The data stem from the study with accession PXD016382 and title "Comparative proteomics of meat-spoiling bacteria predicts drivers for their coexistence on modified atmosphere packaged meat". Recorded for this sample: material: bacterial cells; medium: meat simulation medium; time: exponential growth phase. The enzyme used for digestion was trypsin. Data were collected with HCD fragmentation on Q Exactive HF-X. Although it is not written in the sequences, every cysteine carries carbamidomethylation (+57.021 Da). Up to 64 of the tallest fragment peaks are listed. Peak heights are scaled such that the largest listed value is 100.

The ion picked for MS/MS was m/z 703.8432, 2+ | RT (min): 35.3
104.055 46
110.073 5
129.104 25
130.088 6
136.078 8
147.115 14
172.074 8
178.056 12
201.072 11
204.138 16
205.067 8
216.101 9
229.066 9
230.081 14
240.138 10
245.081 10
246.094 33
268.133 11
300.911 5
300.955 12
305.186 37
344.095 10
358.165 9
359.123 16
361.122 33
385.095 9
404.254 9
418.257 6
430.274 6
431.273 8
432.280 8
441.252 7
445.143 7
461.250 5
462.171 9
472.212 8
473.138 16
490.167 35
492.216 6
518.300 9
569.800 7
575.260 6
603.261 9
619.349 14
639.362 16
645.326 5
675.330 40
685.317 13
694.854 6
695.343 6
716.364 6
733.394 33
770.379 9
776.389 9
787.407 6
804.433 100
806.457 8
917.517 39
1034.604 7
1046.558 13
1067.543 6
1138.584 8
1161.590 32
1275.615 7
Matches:
  MNDEIANTNVTGK - 99%
Modifications: none; Formula: C56H95N17O23S; Backbone bonds with an ion: 11 of 12; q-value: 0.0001; Source protein: Phosphate ABC transporter ATP-binding protein PstB (pstB, A0AAW9K3H2); Protein's organism: Carnobacterium maltaromaticum; Measured neutral mass: 1405.672 Da; Residues the ladder does not order: M1-N2
Matched peaks: 104.06 imm(M); 129.10 y1-H2O; 130.09 y1-NH3; 147.12 y1; 204.14 y2; 216.10 internal-NT; 229.07 b2-NH3; 230.08 internal-ND; 245.08 internal-DE; 246.09 b2; 305.19 y3; 344.10 b3-NH3; 358.17 internal-DEI; 359.12 internal-NDE; 361.12 b3; 404.25 y4; 462.17 a4; 472.21 internal-NDEI; 473.14 b4-NH3; 490.17 b4; 518.30 y5; 619.35 y6; 716.36 y7-NH3; 733.39 y7; 787.41 y8-NH3; 804.43 y8; 917.52 y9; 1046.56 y10; 1161.59 y11